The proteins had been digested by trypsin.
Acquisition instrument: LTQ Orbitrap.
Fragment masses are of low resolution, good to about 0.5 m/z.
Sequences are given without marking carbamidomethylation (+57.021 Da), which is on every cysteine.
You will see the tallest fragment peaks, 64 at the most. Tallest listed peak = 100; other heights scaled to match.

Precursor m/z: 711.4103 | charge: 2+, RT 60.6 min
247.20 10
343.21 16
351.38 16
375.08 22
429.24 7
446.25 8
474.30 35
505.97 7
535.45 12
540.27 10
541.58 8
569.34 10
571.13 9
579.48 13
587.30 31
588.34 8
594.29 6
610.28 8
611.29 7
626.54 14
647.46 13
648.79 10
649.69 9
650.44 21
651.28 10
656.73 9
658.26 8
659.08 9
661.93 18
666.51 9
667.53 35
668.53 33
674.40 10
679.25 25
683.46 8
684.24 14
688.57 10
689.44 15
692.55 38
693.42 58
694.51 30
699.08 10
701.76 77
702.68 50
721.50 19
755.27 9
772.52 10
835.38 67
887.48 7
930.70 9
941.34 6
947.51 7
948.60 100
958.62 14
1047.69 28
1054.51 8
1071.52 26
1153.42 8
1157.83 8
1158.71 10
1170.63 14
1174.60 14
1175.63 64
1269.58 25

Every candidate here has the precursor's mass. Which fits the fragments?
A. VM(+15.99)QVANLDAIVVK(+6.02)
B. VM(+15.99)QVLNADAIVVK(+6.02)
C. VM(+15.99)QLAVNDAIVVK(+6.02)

The peptide is VM(+15.99)QVLNADAIVVK(+6.02) (B). In terms of matched b and y ions, the counts are 18 for A, 20 for B and 16 for C.

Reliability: 99%
Fragment annotation: 247.20 b2; 351.38 y3; 375.08 b3; 474.30 b4; 535.45 y5; 569.34 b5-H2O; 587.30 b5; 650.44 y6; 651.28 y6 13C; 661.93 y12++; 683.46 b6-H2O; 684.24 b6-NH3; 721.50 y7; 755.27 b7-NH3; 772.52 b7; 835.38 y8; 887.48 b8; 941.34 b9-NH3; 948.60 y9; 958.62 b9; 1047.69 y10; 1054.51 b10-NH3; 1071.52 b10; 1157.83 y11-H2O; 1158.71 y11-NH3; 1170.63 b11; 1175.63 y11; 1269.58 b12